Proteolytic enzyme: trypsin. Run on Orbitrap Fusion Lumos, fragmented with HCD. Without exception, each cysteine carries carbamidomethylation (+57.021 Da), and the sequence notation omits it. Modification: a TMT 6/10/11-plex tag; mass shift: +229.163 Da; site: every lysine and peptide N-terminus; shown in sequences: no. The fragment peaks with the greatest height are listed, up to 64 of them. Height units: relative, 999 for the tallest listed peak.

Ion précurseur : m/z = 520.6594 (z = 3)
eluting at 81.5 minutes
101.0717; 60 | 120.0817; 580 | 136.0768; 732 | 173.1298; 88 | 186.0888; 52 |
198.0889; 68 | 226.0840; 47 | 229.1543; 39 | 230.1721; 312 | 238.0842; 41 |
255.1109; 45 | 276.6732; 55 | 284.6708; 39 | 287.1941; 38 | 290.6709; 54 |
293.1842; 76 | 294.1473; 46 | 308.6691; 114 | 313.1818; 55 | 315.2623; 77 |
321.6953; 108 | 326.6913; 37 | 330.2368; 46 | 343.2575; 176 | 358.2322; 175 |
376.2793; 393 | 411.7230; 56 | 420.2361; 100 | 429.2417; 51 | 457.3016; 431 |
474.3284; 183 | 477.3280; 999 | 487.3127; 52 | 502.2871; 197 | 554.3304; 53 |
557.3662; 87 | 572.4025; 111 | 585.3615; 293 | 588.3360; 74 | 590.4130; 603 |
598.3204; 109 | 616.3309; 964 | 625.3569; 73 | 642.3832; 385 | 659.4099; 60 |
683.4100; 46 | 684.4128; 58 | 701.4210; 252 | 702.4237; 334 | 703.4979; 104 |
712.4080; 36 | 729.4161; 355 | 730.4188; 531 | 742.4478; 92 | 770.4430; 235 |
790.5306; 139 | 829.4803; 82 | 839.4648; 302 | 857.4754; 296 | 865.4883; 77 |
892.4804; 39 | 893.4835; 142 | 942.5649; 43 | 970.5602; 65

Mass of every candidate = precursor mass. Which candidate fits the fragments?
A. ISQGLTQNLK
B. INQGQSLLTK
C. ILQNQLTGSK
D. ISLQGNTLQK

B; INQGQSLLTK. Matched b and y ions per candidate: 2 for A, 12 for B, 2 for C and 2 for D.

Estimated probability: 99%
Labelled peaks: 101.0717 [Imm-Q] | 186.0888 [internal QG] | 230.1721 [intact tag] | 287.1941 [y3-17^2] | 315.2623 [a1] | 343.2575 [b1] | 376.2793 [y1] | 457.3016 [b2] | 477.3280 [y2] | 557.3662 [a3] | 572.4025 [y3-18] | 585.3615 [b3] | 590.4130 [y3] | 625.3569 [b4-17] | 642.3832 [b4] | 703.4979 [y4] | 742.4478 [a5] | 770.4430 [b5] | 790.5306 [y5] | 829.4803 [a6] | 839.4648 [b6-18] | 857.4754 [b6] | 942.5649 [a7] | 970.5602 [b7]